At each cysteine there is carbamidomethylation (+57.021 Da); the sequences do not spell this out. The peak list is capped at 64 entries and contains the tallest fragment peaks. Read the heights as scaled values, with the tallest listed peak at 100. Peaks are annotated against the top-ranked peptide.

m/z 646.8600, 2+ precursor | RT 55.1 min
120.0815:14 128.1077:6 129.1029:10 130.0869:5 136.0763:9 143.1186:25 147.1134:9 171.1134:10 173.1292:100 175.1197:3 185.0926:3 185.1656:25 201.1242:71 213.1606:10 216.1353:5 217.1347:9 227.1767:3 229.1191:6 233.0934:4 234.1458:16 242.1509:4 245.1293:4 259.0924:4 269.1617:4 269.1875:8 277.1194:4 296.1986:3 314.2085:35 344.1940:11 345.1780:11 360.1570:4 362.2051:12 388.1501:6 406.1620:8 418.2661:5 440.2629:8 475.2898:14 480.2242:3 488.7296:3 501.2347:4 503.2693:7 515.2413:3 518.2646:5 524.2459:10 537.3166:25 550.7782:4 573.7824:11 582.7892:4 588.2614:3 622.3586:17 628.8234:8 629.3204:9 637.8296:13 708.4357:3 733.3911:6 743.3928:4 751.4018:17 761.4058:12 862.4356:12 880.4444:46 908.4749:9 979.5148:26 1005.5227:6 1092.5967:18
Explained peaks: {"a2": 173.1292, "b2": 201.1242, "y7": 880.4444, "b3": 314.2085, "y8": 979.5148, "internal-LV-CO": 185.1656, "y9": 1092.5967, "y6": 751.4018, "y5": 622.3586, "y2": 234.1458, "F immonium": 120.0815, "y4": 475.2898, "y3": 362.2051, "y7-H2O": 862.4356, "y3-NH3": 345.1780, "y3-H2O": 344.1940, "y1-H2O": 129.1029, "internal-LV": 213.1606, "y1": 147.1134, "internal-EEF": 406.1620, "internal-EEF-H2O": 388.1501, "y6-H2O": 733.3911, "internal-VE": 229.1191, "y1-NH3": 130.0869, "y2-H2O": 216.1353, "internal-EFLQ": 518.2646, "internal-EE": 259.0924, "internal-LQ": 242.1509, "internal-EF": 277.1194, "b3-H2O": 296.1986, "internal-IL": 227.1767}
Top candidate: SILVEEFLQSK, confident
Modified residues: none
Elemental formula: C59H97N13O19
Monoisotopic mass: 1291.7024 Da
Precursor error: +2.4 ppm
Source protein: Rho guanine nucleotide exchange factor 16 (ARHGEF16, Q5VV41)
Order not shown by the fragments: S1-I2

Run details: Organism of origin: Homo sapiens. The method of fragmentation was HCD.